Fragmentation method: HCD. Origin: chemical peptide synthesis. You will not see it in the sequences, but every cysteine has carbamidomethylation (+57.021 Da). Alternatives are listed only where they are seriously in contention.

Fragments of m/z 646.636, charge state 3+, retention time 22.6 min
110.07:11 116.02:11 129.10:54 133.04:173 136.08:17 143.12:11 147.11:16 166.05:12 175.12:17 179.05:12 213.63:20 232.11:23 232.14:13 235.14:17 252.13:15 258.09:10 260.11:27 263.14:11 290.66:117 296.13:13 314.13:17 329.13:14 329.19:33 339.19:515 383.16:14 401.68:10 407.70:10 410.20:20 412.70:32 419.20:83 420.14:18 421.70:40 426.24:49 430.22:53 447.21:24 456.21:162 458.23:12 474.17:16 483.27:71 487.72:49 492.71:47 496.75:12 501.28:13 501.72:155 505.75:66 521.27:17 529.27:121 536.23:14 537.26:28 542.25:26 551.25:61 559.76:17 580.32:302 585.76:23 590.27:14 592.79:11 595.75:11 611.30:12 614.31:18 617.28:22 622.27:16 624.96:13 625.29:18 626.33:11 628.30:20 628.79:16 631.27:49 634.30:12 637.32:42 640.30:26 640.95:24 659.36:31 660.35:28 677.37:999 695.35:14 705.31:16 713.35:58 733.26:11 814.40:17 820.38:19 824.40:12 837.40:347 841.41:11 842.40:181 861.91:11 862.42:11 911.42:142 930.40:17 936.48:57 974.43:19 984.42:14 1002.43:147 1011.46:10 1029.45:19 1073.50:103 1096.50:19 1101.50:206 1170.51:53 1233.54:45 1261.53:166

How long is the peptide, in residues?
Residue count: 18.

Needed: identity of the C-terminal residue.
Arginine, R.

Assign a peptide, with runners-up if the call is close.
TAREAPSECVCPPGPPGR - confident

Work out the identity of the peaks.
mz,ion
175.12,y1 +R
232.14,y2 +G
426.24,y4 +PP
213.63,y4 2+
483.27,y5 +G
580.32,y6 +P
290.66,y6 2+
677.37,y7 +P
339.19,y7 2+
837.40,y8 +C
419.20,y8 2+
936.48,y9 +V
1096.50,y10 +C
329.19,b3 +TAR
458.23,b4 +E
529.27,b5 +A
626.33,b6 +P
713.35,b7 +S
842.40,b8 +E
421.70,b8 2+
1002.43,b9 +C
501.72,b9 2+
1101.50,b10 +V
551.25,b10 2+
1261.53,b11 +C
631.27,b11 2+
660.35,y7-NH3
820.38,y8-NH3
695.35,b7-H2O
824.40,b8-H2O
412.70,b8-H2O 2+
984.42,b9-H2O
492.71,b9-H2O 2+
542.25,b10-H2O 2+
622.27,b11-H2O 2+
501.28,a5
974.43,a9
1073.50,a10
1233.54,a11
232.11,CV-CO internal
252.13,PPG internal
258.09,CP internal
260.11,CV internal
296.13,PSE-H2O internal
314.13,PSE internal
420.14,CVC internal
474.17,PSEC internal
133.04,imm(C(cam))